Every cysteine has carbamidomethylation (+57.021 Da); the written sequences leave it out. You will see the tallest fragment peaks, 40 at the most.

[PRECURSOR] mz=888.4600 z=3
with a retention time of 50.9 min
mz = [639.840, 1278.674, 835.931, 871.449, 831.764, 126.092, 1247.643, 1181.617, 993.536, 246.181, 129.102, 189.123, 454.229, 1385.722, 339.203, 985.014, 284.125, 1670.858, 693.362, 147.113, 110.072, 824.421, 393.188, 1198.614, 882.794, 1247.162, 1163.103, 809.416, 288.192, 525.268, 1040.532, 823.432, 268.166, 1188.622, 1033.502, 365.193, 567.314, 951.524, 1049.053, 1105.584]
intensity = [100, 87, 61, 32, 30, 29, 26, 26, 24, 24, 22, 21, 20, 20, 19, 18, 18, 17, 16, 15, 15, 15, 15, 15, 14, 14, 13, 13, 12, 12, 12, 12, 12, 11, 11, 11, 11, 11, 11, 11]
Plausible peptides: {"[Acetyl]-KPADLQNLAPGTHPPFITFNSEVK": "85%", "something unlisted": "15%"}
Formula: C122H187N31O36 | Calculated monoisotopic mass: 2662.3755 Da | Error: -6.5 ppm | Intensity explained: 81%
Peak identities:
m/z 110.07: immonium H
m/z 129.10: y1-H2O
m/z 147.11: y1
m/z 246.18: y2
m/z 268.17: b2
m/z 284.13: internal-PAD
m/z 339.20: b3
m/z 393.19: internal-PGTH
m/z 454.23: b4
m/z 525.27: internal-PADLQ
m/z 567.31: b5
m/z 639.84: y11++
m/z 693.36: b13++
m/z 809.42: b7
m/z 824.42: y7
m/z 831.76: y23+++
m/z 835.93: y15++
m/z 871.45: y16++
m/z 882.79: p-NH3+++
m/z 985.01: y18++
m/z 993.54: b9
m/z 1040.53: y19-NH3++
m/z 1105.58: y20++
m/z 1163.10: y21++
m/z 1181.62: y10
m/z 1198.61: y22++
m/z 1278.67: y11
m/z 1385.72: b13
m/z 1670.86: y15

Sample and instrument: Taxonomy: Homo sapiens. The peptides result from digestion with trypsin. The data were collected using HCD fragmentation.